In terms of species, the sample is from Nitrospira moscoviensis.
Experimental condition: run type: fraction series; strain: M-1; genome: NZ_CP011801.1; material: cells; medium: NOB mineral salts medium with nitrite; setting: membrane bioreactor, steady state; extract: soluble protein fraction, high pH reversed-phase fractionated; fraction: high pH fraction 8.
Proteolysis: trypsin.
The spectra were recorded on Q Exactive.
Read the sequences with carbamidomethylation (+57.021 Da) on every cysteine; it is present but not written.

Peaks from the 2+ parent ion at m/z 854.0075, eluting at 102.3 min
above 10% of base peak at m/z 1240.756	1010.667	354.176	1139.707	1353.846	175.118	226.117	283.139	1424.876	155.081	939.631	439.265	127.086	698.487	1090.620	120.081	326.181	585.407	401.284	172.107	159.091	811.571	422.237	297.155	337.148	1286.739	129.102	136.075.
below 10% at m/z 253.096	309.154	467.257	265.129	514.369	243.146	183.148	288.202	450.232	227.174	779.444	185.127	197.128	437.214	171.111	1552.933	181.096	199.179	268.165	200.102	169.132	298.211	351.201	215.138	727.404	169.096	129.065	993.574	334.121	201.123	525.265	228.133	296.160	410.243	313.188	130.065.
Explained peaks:
127.086 → a2
155.081 → b2
172.107 → internal-QA-CO
175.118 → y1
185.127 → internal-AL
197.128 → internal-LT-H2O
199.179 → internal-LL-CO
200.102 → internal-QA
215.138 → internal-LT
226.117 → internal-PQ
227.174 → internal-LL
265.129 → b3-H2O
283.139 → b3
288.202 → y2
297.155 → internal-PQA
298.211 → internal-LLA
313.188 → internal-QAL
326.181 → a4
337.148 → b4-NH3
354.176 → b4
401.284 → y3
439.265 → a5
450.232 → b5-NH3
467.257 → b5
514.369 → y4
585.407 → y5
698.487 → y6
811.571 → y7
939.631 → y8
1010.667 → y9
1139.707 → y10
1240.756 → y11
1353.846 → y12
1424.876 → y13
1552.933 → y14
Best match: GPQALTEAQLLAILLR 0.99
Elemental formula: C77H135N21O22; Calculated monoisotopic mass: 1706.0091 Da; Precursor error: -5.0 ppm; Intensity explained: 76%; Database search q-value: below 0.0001; Residues the ladder does not order: G1-P2